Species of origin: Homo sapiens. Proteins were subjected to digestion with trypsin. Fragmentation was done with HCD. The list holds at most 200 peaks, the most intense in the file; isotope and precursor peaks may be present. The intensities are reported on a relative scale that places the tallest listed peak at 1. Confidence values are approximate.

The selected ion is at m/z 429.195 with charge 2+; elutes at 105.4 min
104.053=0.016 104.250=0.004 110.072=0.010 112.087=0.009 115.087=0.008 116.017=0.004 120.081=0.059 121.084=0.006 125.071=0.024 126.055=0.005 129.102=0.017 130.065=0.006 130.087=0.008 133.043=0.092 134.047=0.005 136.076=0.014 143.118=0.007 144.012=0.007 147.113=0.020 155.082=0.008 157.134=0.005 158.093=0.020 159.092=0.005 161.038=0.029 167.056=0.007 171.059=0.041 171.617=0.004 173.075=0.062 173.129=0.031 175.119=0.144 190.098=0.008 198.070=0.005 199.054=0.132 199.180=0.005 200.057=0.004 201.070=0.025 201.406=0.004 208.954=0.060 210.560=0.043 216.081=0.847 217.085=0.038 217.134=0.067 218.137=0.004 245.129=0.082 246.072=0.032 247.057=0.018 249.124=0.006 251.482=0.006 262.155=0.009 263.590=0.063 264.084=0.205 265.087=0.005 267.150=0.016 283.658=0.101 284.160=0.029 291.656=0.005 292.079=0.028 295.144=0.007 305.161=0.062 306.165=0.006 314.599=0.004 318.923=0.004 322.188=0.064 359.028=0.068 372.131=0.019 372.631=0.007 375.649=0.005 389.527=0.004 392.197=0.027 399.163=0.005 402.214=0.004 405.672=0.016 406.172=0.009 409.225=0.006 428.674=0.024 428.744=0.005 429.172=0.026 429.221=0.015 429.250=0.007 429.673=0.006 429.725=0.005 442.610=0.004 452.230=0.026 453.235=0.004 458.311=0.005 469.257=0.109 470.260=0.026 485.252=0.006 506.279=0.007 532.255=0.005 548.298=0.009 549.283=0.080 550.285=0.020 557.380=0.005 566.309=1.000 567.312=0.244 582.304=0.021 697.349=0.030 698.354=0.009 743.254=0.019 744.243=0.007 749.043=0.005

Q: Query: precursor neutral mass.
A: Take the m/z, subtract 1.00728, multiply what remains by 2, and you get 856.375 Da.

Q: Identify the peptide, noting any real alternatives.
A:
* C[+57.0215]MPFFR (99%)

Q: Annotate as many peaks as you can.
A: 104.053 Imm-M; 112.087 Imm-R-NH3; 120.081 Imm-F; 121.084 Imm-F isotope; 133.043 a1; 134.047 a1 isotope; 158.093 y1-NH3; 175.119 y1; 217.134 int PF-CO; 218.137 int PF-CO isotope; 245.129 int PF; 264.084 a2; 265.087 a2 isotope; 267.150 int FF-CO; 283.658 y4(2+); 284.160 y4(2+) isotope; 292.079 b2; 295.144 int FF; 305.161 y2-NH3; 306.165 y2-NH3 isotope; 322.188 y2; 392.197 int PFF; 452.230 y3-NH3; 453.235 y3-NH3 isotope; 469.257 y3; 470.260 y3 isotope; 548.298 y4-H2O; 549.283 y4-NH3; 550.285 y4-NH3 isotope; 566.309 y4; 567.312 y4 isotope; 697.349 y5; 698.354 y5 isotope

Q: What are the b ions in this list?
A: b2.

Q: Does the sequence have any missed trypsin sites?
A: Missed sites: 0.